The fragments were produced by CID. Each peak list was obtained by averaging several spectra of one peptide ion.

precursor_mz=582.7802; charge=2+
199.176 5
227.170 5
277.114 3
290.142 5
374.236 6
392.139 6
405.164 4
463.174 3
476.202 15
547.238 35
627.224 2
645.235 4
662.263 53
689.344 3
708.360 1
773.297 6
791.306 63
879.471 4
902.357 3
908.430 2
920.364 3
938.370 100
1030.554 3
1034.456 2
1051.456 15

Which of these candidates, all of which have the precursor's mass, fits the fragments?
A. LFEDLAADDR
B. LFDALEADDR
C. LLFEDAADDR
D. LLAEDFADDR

Result: C, LLFEDAADDR.

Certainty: 0.99
Annotated peaks:
ion	m/z
a2	199.176
b2	227.170
internal-FE	277.114
y2	290.142
b3	374.236
internal-FED	392.139
y3	405.164
internal-FEDA	463.174
y4	476.202
y5	547.238
y6-NH3	645.235
y6	662.263
b6	689.344
y7-H2O	773.297
y7	791.306
y8-H2O	920.364
y8	938.370
y9	1051.456